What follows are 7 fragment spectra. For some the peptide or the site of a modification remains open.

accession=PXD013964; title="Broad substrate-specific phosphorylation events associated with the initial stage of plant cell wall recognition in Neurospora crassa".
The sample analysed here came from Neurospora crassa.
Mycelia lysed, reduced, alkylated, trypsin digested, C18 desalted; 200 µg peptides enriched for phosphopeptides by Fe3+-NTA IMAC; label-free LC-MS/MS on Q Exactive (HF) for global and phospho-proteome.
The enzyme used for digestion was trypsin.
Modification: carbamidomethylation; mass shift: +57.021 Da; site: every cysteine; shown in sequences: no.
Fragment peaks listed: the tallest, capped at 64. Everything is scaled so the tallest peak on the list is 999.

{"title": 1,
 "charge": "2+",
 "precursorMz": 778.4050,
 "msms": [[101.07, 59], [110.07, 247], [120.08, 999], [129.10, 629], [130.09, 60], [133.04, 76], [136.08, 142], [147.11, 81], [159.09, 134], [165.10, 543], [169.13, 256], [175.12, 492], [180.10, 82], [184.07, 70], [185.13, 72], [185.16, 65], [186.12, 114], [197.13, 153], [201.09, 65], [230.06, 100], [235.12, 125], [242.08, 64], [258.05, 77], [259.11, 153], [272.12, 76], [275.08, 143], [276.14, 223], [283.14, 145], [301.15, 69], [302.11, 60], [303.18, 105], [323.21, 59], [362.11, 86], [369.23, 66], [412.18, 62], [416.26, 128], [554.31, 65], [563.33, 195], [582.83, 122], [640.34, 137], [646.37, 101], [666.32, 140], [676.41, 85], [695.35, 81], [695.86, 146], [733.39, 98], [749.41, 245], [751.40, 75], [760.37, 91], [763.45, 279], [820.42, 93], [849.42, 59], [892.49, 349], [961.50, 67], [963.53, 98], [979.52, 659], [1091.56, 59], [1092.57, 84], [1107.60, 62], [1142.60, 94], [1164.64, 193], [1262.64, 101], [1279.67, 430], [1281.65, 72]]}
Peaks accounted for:
101.07 → imm. Q
120.08 → imm. F
175.12 → y1
186.12 → GK internal
259.11 → b2-NH3
276.14 → b2
301.15 → N[+0.9840]GK internal
303.18 → y2
416.26 → y3
554.31 → y9^2
563.33 → y4
582.83 → y10^2
640.34 → y11^2
676.41 → y5
695.35 → y12-H2O^2
695.86 → y12-NH3^2
763.45 → y6
892.49 → y7
979.52 → y8
1164.64 → y10
1262.64 → y11-NH3
1279.67 → y11
Call: FQN[+0.9840]GKSESLFLQR via the M+1 peak
Match probability: 0.90
Bond coverage: 11 of 12

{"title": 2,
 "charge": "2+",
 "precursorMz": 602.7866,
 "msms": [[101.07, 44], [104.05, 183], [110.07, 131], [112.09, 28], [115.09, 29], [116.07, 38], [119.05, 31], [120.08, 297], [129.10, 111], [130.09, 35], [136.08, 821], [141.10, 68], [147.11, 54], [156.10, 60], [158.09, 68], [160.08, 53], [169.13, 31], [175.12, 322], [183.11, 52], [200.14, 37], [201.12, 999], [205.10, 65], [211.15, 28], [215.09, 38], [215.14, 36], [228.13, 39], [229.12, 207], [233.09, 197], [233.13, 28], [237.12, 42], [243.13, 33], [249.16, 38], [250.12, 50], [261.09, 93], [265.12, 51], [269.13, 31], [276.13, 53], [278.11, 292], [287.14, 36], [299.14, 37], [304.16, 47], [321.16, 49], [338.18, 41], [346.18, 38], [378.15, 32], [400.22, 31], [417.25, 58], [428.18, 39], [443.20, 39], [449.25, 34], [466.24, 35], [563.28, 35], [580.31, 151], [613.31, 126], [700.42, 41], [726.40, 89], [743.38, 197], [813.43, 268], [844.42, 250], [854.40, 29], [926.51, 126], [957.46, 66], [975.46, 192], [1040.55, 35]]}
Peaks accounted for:
104.05 → imm. M
112.09 → imm. R-NH3
136.08 → imm. Y
158.09 → y1-NH3
175.12 → y1
201.12 → a2
205.10 → MT-CO internal
215.09 → MT-H2O internal
215.14 → LE-CO internal
229.12 → b2
233.09 → MT internal
237.12 → TY-CO internal
243.13 → LE internal
265.12 → TY internal
287.14 → y2-NH3
304.16 → y2
400.22 → y3-NH3
417.25 → y3
428.18 → TYY internal
443.20 → b4-H2O
563.28 → y4-NH3
580.31 → y4
743.38 → y5
844.42 → y6
957.46 → y7-H2O
975.46 → y7
Call: DIMTYYLER via the M+1 peak
Match probability: 0.99
Bond coverage: 7 of 8

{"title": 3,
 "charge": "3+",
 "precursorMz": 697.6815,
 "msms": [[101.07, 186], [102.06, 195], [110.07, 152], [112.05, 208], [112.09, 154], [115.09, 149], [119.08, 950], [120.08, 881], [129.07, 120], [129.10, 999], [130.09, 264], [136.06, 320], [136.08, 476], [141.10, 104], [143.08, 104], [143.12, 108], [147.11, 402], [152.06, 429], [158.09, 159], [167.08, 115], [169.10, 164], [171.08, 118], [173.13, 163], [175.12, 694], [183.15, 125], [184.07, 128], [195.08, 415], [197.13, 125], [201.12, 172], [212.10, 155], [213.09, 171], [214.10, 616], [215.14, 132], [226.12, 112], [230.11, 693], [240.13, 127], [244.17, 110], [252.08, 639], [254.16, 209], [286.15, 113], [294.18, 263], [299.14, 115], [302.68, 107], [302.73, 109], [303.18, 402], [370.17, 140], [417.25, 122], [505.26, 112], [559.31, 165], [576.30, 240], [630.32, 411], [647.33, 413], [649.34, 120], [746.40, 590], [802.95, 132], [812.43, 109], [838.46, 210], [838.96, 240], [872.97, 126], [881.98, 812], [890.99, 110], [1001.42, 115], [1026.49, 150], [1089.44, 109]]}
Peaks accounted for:
101.07 → imm. Q
102.06 → imm. E
112.09 → imm. R-NH3
158.09 → y1-NH3
175.12 → y1
212.10 → b2-H2O
213.09 → b2-NH3
230.11 → b2
286.15 → y2-NH3
299.14 → b3-H2O
303.18 → y2
370.17 → b4-H2O
630.32 → y5
746.40 → y13-H3PO4^2
802.95 → y14-H3PO4^2
812.43 → y7-H3PO4
838.46 → y15-H3PO4^2
838.96 → y15-H3PO4^2 M+1
881.98 → y16-H3PO4^2
Call: TQSAIPRPLSEIS[+79.9663]PTEQR via the M+1 peak
Match probability: 0.60
Not ruled out: TQSAIPRPLS[+79.9663]EISPTEQR via the M+1 peak (prob. 0.25)
The doubt is over which residue is modified.

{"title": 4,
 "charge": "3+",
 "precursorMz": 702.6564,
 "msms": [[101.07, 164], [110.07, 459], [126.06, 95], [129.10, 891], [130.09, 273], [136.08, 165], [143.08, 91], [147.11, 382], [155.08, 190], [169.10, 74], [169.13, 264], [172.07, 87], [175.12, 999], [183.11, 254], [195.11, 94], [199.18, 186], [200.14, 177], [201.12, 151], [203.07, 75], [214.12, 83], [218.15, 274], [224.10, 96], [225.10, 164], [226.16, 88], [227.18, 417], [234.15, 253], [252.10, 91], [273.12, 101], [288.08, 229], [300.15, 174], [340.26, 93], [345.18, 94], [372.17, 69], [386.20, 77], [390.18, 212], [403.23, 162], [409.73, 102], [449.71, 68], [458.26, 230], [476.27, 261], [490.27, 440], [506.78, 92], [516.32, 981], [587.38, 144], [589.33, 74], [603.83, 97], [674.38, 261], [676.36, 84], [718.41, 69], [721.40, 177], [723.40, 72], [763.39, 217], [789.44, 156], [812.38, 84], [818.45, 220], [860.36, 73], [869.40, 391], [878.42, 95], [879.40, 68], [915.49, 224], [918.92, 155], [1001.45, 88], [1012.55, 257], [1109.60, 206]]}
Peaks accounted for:
101.07 → imm. Q
129.10 → y1-H2O
130.09 → y1-NH3
147.11 → y1
172.07 → b2
200.14 → y2-H2O
201.12 → y2-NH3
218.15 → y2
252.10 → b3-NH3
273.12 → SGQ internal
386.20 → y4-NH3
403.23 → y4
490.27 → y5
589.33 → y6
676.36 → y7
763.39 → y8
869.40 → y16^2
878.42 → y9
918.92 → y17^2
Call: NGPVDQDRMDVDSSVSGQAK via the M+1 peak
Match probability: 0.95
Bond coverage: 11 of 19

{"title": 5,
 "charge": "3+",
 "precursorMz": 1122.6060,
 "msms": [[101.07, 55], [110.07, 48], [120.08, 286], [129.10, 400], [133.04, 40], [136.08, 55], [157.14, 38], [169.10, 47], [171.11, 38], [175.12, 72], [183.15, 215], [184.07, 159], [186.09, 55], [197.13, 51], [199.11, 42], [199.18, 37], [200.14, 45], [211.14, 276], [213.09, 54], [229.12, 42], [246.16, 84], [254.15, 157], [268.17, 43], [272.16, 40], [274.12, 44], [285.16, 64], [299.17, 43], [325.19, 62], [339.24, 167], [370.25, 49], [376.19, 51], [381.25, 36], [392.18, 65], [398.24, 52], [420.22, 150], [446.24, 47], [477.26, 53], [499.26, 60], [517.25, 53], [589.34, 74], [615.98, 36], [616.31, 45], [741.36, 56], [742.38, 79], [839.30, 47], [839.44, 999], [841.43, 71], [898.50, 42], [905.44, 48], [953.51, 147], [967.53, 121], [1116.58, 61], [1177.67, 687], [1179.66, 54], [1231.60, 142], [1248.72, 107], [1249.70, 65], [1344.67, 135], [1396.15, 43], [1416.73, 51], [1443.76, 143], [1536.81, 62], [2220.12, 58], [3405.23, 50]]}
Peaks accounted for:
101.07 → imm. Q
120.08 → imm. F
136.08 → imm. Y
169.10 → AP internal
175.12 → y1
183.15 → PL-CO internal
186.09 → GQ internal
211.14 → PL internal
229.12 → DL internal
246.16 → y2
285.16 → VGQ internal
339.24 → PLK internal
376.19 → FLD internal
392.18 → LYD internal
398.24 → LVGQ internal
420.22 → y8^2
446.24 → y4
477.26 → b8^2
499.26 → b4
589.34 → y11^2
616.31 → b10^2
741.36 → b6
742.38 → y7
839.44 → y8
953.51 → b8
967.53 → y9
1116.58 → b9
1177.67 → y11
1231.60 → b10
1248.72 → y12
1344.67 → b11
1443.76 → b12
Call: LRNDNQVLYDLVGQFLDLAPLKPPQAAEAR via the M+1 peak
Match probability: 0.95
Bond coverage: 15 of 29

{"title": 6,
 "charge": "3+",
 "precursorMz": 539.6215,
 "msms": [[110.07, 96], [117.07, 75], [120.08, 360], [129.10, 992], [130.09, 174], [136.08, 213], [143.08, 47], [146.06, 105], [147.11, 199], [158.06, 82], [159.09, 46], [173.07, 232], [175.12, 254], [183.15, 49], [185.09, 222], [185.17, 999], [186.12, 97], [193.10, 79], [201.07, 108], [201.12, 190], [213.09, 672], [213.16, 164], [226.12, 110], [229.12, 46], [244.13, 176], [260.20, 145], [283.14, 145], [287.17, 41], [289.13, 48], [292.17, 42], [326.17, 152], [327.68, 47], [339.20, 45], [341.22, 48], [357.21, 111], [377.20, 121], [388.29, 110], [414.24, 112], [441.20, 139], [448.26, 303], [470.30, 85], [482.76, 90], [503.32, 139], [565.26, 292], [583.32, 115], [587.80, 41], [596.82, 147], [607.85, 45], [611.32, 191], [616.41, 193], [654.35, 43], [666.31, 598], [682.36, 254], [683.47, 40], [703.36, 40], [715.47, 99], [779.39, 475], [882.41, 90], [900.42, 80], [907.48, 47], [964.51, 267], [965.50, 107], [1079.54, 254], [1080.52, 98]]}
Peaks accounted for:
175.12 → y1
185.17 → a2
213.16 → b2
289.13 → y2-NH3
326.17 → IPD internal
377.20 → y3
414.24 → LN[+0.9840]GK internal
441.20 → PDLN[+0.9840] internal
482.76 → y9^2
565.26 → y5
587.80 → y11-H2O^2
596.82 → y11^2
666.31 → y6
779.39 → y7
907.48 → y8
964.51 → y9
1079.54 → y10
Call: VIPDLN[+0.9840]GKLTGMAMR
Match probability: 0.90
Bond coverage: 10 of 14

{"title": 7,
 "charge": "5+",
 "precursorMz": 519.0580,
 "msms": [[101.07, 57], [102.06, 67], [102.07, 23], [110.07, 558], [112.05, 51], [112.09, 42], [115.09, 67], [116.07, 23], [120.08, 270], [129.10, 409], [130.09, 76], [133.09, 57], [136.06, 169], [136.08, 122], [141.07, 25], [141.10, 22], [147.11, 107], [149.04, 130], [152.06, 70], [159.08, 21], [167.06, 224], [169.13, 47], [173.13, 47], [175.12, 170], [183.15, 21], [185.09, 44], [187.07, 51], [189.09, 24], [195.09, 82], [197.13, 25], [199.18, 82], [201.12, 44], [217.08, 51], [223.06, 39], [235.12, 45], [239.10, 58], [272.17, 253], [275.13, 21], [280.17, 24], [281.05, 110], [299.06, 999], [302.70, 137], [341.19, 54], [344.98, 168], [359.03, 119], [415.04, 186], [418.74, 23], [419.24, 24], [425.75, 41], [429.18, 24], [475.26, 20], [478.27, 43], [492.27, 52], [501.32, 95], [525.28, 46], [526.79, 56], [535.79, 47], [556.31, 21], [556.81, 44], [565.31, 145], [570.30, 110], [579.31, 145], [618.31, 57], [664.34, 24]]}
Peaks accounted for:
102.06 → a1
110.07 → imm. H
112.09 → imm. R-NH3
120.08 → imm. F
175.12 → y1
272.17 → y2
275.13 → y4-H2O^2
341.19 → y3-H3PO4
418.74 → b7^2
419.24 → b7^2 M+1
492.27 → b8^2
525.28 → y9-H3PO4^2
526.79 → b9-H2O^2
535.79 → b9^2
570.30 → b10-H2O^2
579.31 → b10^2
618.31 → y11-H3PO4^2
Call: ERPRPISFSSVGETDLNHKS[+79.9663]PR via the M+2 peak
Match probability: 0.85
Not ruled out: something else (prob. 0.15)
Bond coverage: 6 of 21